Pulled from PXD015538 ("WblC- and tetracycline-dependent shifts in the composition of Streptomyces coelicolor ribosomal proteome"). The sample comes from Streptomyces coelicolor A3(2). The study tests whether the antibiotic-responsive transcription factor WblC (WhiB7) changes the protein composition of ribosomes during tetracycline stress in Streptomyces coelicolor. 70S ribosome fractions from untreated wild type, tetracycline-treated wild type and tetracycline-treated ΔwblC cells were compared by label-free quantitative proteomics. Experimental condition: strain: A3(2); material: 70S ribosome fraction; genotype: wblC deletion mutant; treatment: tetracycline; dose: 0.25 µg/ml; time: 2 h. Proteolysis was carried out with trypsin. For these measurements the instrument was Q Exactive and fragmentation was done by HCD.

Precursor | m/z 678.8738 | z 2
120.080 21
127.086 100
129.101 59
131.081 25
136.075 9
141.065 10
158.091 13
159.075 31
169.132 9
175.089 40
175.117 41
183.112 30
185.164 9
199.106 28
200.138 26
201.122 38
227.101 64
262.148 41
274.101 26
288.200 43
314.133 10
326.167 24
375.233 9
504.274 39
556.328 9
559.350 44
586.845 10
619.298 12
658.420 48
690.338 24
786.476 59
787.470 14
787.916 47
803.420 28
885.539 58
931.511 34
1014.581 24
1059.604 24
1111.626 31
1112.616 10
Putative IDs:
1. TGSPEVQVALLSR, probability 0.99
Modifications: none | Precursor error: -5.8 ppm | Bonds covered: 10 of 12 | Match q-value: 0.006 | Source protein: Small ribosomal subunit protein uS15 (rpsO, O86655) | Location: 22-34 | Species: Streptomyces coelicolor | Specificity: one end was not made by the enzyme
Marked peaks: 131.081 [a2] | 141.065 [b2-H2O] | 158.091 [y1-NH3] | 159.075 [b2] | 175.117 [y1] | 262.148 [y2] | 314.133 [internal-SPE] | 326.167 [internal-PEV] | 375.233 [y3] | 556.328 [y10^2] | 559.350 [y5] | 658.420 [y6] | 786.476 [y7] | 885.539 [y8] | 1014.581 [y9] | 1111.626 [y10]